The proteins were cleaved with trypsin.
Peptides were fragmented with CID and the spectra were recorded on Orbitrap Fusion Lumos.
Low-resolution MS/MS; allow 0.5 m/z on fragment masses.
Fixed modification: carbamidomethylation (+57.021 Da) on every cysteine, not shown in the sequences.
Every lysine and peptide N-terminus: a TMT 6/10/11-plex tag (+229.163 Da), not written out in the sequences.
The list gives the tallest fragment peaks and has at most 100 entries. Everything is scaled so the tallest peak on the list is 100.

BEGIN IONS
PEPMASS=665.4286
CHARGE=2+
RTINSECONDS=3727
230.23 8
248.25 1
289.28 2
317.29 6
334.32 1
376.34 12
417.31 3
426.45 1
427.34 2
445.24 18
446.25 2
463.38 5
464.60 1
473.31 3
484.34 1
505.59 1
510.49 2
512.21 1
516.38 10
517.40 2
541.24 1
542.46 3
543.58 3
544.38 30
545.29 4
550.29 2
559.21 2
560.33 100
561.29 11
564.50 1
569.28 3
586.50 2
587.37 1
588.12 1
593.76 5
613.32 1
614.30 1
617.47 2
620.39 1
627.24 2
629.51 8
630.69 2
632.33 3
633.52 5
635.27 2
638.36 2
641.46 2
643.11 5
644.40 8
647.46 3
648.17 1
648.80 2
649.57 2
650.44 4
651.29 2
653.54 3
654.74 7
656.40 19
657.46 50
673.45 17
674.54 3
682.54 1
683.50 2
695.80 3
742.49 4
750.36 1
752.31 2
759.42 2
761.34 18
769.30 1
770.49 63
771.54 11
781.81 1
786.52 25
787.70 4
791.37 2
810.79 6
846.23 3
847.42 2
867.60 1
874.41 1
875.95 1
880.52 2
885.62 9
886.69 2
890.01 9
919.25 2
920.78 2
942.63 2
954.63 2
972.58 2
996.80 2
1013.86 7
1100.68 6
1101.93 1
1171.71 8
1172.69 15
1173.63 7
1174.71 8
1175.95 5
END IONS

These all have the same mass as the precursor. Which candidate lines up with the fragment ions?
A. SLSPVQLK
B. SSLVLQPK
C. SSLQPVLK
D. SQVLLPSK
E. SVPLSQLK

Choose D, SQVLLPSK. Matched b and y ions: 7 for A, 7 for B, 8 for C, 14 for D and 5 for E.

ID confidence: near certain, 99%
Peak labels:
- b1, 317.29
- y1, 376.34
- a2, 417.31
- b2-H2O, 427.34
- b2, 445.24
- b2 M+1, 446.25
- y2, 463.38
- a3, 516.38
- y3-H2O, 542.46
- b3, 544.38
- b3 M+1, 545.29
- y3, 560.33
- y3 M+1, 561.29
- b4, 657.46
- y4, 673.45
- y4 M+1, 674.54
- a5, 742.49
- b5, 770.49
- b5 M+1, 771.54
- y5, 786.52
- y5 M+1, 787.70
- y6, 885.62
- y6 M+1, 886.69
- b7, 954.63